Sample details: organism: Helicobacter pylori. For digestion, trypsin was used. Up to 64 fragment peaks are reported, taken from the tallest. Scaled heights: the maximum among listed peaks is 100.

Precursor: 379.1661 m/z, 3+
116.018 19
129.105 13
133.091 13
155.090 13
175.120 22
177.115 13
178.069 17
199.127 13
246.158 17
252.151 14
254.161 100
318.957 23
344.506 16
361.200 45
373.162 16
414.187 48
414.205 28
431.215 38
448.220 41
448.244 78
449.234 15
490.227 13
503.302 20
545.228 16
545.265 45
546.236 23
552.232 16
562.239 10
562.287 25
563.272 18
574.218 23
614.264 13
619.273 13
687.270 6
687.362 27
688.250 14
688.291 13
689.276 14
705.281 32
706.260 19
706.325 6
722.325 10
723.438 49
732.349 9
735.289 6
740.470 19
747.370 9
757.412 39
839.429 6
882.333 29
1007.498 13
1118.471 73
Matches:
1) RPC[Carbamidomethyl]C[Carbamidomethyl]NSWR 98%
Bonds covered: 5 of 7 | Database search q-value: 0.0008 | Organism: Helicobacter pylori | Residues the ladder does not order: R1-P2, N5-S6
Fragment ions:
175.120: y1
254.161: b2
361.200: y2
373.162: parent-H2O+++
414.187: b3
574.218: b4
705.281: y5-NH3
882.333: y6